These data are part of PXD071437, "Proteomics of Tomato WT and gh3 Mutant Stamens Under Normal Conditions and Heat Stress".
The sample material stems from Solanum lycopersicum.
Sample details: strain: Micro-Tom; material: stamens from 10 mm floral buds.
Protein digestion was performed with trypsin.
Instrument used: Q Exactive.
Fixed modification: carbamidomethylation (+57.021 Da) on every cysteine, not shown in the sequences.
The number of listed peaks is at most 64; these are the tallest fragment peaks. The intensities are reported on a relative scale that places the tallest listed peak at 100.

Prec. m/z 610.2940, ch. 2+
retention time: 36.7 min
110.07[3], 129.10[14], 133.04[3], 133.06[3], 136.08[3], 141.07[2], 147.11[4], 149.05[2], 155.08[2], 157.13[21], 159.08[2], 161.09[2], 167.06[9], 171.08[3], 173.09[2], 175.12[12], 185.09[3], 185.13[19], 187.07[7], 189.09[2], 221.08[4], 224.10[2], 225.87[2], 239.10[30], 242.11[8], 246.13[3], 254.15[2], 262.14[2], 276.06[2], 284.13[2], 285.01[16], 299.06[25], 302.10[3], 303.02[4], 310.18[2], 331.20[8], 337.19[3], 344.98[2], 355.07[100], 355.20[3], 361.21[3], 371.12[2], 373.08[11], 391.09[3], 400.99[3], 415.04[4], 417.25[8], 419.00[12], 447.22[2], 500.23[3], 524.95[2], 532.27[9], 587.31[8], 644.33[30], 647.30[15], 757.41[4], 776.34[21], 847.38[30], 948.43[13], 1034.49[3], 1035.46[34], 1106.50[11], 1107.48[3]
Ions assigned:
| m/z | ion |
|---|---|
| 175.12 | y(1) +R |
| 417.25 | y(3) +LE |
| 532.27 | y(4) +D |
| 647.30 | y(5) +D |
| 776.34 | y(6) +E |
| 847.38 | y(7) +A |
| 948.43 | y(8) +T |
| 1035.46 | y(9) +S |
| 1106.50 | y(10) +A |
| 185.13 | b(2) +LA |
| 254.15 | b(3)-H2O |
| 355.20 | b(4)-H2O |
| 157.13 | a(2) |
Peptide: LASTAEDDLER
Estimated confidence: almost certain
Mods: none | Formula: C49H82N14O22 | Calculated mass: 1218.5728 Da | Mass error: +0.5 ppm | Bond coverage: 9 of 10 | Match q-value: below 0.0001 | Species: Solanum lycopersicum | Neutral mass: 1218.573 Da